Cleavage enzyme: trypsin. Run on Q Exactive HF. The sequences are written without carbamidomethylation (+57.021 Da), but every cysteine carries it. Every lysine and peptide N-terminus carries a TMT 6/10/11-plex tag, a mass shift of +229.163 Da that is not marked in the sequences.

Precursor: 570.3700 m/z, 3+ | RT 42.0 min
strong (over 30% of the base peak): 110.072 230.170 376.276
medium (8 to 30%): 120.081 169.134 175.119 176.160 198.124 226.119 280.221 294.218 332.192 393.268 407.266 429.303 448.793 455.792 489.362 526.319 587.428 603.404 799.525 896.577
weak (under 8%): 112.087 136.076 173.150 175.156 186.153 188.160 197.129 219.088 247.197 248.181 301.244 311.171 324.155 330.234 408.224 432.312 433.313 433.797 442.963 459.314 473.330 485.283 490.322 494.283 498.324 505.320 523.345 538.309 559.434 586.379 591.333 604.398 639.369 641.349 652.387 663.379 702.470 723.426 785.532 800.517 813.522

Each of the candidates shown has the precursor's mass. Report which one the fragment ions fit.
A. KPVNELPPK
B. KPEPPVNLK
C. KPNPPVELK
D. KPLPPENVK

Candidate B: KPEPPVNLK. Match counts for b and y ions: 4 for A, 12 for B, 4 for C and 3 for D.

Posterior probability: 99%
Explained peaks: 230.170 [cleaved tag] | 294.218 [b1^2] | 311.171 [internal PVN] | 324.155 [internal PEP] | 376.276 [y1] | 407.266 [b3^2] | 408.224 [internal PPVN] | 448.793 [y6^2] | 455.792 [b4^2] | 489.362 [y2] | 559.434 [a1] | 586.379 [y3-NH3] | 587.428 [b1] | 603.404 [y3] | 702.470 [y4] | 785.532 [a3] | 799.525 [y5] | 813.522 [b3] | 896.577 [y6]